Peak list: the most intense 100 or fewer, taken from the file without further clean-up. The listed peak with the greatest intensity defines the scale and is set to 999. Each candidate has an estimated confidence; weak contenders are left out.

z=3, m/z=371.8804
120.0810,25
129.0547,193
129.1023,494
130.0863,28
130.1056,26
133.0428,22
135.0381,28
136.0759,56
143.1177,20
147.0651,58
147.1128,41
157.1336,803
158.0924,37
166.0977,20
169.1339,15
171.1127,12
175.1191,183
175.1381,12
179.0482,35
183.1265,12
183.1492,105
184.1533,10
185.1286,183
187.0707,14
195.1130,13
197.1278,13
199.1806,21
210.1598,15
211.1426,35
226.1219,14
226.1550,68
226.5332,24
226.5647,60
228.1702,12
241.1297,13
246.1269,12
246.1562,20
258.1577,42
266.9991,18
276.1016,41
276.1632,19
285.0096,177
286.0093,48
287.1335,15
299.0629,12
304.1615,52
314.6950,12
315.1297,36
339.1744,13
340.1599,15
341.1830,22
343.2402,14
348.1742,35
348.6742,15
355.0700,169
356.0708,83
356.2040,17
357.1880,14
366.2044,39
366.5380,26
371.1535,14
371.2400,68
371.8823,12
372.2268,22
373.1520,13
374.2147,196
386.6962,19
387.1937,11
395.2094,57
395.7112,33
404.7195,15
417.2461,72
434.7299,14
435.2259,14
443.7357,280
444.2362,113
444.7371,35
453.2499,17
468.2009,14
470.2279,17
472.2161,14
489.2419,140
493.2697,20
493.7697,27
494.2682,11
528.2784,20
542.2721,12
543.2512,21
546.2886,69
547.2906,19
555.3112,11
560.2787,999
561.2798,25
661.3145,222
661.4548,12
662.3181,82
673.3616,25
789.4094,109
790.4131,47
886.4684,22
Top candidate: KVPKDEIER - 99%
Explained intensity: 26% | Bond coverage: 8 of 8 | Protein's organism: Fervidobacterium changbaicum | Neutral mass: 1112.619 Da
Annotated peaks: 158.09 = y1-NH3, 175.12 = y1, 210.16 = b2-H2O, 211.14 = b2-NH3, 228.17 = b2, 276.16 = b5-NH3++, 287.13 = y2-NH3, 304.16 = y2, 341.18 = internal PKD, 366.20 = prec-NH3+++, 366.54 = prec-NH3+++ M+1, 371.88 = prec+++, 386.70 = y6-NH3++, 395.21 = y6++, 395.71 = y6++ M+1, 417.25 = y3, 434.73 = y7-H2O++, 435.23 = y7-NH3++, 443.74 = y7++, 444.24 = y7++ M+1, 444.74 = y7++ M+2, 470.23 = internal PKDE, 493.27 = y8++, 528.28 = y4-H2O, 546.29 = y4, 547.29 = y4 M+1, 661.31 = y5, 662.32 = y5 M+1, 789.41 = y6, 790.41 = y6 M+1, 886.47 = y7

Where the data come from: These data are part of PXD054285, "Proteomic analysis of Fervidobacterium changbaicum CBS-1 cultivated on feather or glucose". Sample: Fervidobacterium changbaicum. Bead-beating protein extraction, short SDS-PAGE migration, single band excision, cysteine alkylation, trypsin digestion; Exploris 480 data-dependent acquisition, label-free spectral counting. Sample details: strain: CBS-1; genome: CP026721. Protease used: trypsin. Tandem mass spectra were obtained on Orbitrap Exploris 480.